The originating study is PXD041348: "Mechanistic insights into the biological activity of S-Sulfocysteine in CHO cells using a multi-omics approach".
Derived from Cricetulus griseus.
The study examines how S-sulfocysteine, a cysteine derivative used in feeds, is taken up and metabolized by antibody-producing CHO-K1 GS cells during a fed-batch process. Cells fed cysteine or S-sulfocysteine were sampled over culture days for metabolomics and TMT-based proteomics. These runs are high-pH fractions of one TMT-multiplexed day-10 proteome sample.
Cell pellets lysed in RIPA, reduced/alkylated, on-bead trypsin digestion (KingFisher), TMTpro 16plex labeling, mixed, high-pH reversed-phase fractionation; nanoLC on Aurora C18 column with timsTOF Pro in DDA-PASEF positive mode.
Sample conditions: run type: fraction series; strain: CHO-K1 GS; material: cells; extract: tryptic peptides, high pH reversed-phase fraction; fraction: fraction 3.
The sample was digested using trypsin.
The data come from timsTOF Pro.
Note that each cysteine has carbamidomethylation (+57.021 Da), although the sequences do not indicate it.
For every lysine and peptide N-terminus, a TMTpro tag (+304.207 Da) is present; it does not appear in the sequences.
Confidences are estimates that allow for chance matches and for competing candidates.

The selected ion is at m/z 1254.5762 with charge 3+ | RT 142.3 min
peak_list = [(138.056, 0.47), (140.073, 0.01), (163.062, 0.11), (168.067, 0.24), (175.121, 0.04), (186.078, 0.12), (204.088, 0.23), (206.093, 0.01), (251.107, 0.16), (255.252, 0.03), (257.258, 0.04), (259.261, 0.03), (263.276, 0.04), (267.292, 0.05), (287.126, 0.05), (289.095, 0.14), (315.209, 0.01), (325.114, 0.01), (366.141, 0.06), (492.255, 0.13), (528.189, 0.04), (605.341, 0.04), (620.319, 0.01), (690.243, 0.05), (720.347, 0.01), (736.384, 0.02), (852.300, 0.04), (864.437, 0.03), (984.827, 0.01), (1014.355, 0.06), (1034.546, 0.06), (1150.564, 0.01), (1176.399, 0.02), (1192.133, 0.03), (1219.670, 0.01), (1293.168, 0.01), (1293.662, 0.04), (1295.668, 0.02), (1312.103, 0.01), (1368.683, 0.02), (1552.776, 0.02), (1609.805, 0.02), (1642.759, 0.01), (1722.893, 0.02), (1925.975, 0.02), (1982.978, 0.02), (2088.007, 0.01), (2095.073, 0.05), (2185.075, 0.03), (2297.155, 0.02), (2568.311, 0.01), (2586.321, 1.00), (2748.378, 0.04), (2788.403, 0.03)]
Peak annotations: HexNAc fragment oxonium = 138.056 | HexNAc-2H2O oxonium = 168.067 | y1 = 175.121 | HexNAc-H2O oxonium = 186.078 | HexNAc oxonium = 204.088 | HexHexNAc oxonium = 366.141 | y4 = 492.255 | Hex2HexNAc oxonium = 528.189 | y5 = 605.341 | y6 = 736.384 | y7 = 864.437 | y9 = 1034.546 | Y0++ = 1192.133 | Y1++ = 1293.662 | Y1 = 2586.321
Putative peptide: AMN[+1378.4757]TSQVEALGIQMLPGYR
How sure: probable
Runners-up: none
Mods: an N-glycan of composition HexNAc2Hex6 on N3
Molecular formula: C149[13C]7H258N28[15N]2O71S2
Monoisotopic mass: 3760.7117 Da
Precursor mass error: -1.3 ppm
Matched intensity: 66%
Backbone bonds with an ion: 6 of 18
Neutral mass: 3760.707 Da